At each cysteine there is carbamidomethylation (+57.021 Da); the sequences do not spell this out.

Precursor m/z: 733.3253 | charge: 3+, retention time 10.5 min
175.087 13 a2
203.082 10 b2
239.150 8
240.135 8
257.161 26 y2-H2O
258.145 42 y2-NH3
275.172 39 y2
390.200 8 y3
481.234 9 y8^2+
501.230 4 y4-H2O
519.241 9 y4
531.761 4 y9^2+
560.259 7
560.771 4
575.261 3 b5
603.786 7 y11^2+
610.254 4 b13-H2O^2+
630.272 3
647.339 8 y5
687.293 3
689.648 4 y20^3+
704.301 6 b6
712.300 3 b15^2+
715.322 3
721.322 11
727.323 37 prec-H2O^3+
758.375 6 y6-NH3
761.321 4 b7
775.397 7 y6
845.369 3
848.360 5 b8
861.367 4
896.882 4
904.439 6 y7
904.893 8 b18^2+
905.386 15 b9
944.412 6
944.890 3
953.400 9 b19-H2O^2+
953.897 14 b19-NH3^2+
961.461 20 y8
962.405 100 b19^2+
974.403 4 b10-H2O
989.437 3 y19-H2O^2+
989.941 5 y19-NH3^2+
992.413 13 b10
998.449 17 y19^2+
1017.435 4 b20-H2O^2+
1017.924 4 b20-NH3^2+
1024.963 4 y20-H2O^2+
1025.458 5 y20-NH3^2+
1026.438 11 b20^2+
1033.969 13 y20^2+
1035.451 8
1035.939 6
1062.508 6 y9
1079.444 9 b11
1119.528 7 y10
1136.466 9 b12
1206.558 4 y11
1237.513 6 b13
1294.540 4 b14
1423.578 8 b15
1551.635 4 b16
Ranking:
#1 MASEREGSGSSGTGEQKEDQK - 99%
Molecular formula: C84H140N28O39S
Theoretical neutral mass: 2196.9553 Da
Explained intensity: 87%
Cleavages seen: 18 of 20
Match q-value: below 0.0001
Organism: Mus musculus
Neutral mass: 2196.954 Da
Order not shown by the fragments: S3-R5

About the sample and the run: Organism(s): Mus musculus. Protein cleavage by trypsin. Instrument = Q Exactive; fragmentation = HCD.